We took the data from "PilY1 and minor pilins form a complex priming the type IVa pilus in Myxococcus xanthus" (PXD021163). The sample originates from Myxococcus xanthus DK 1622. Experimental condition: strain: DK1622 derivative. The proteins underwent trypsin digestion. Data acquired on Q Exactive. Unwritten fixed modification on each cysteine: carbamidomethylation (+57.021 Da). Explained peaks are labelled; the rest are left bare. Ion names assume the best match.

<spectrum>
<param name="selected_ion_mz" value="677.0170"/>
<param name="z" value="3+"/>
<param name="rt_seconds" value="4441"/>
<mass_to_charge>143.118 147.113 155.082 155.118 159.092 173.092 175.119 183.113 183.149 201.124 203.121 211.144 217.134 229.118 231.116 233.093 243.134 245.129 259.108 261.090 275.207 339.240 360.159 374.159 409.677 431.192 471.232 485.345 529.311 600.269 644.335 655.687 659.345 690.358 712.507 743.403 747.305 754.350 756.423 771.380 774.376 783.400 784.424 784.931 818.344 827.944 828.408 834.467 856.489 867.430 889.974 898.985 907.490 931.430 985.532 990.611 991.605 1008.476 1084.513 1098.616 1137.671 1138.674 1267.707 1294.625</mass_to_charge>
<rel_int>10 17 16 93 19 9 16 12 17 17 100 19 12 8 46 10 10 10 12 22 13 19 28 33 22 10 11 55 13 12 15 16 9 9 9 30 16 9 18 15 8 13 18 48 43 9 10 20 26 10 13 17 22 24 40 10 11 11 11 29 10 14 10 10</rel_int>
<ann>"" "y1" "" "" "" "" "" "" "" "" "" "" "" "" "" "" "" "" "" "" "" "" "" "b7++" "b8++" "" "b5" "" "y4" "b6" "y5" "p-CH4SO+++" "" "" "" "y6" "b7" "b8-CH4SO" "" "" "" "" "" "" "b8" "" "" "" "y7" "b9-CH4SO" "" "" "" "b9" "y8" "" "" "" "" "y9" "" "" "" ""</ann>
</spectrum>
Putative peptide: RGDAAEM(+15.99)ALLELVDRPEK - 99%
Calculated mass: 2028.0310 Da; Mass error: -0.9 ppm; Matched intensity: 29%; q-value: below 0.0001; Source protein: Large ribosomal subunit protein bL17 (rplQ, Q1D747); Species: Myxococcus xanthus; Observed mass: 2028.029 Da; Order not fixed by the main ion series: R1-A5, R15-E17
Looks chimeric with: VMEVGPFEFYDKVPLKK, charge 3, m/z 676.03; its peaks: 231.116 is b2 | 275.207 is y2 | 360.159 is b3 | 485.345 is y4 | 712.507 is y6 | 1137.671 is y9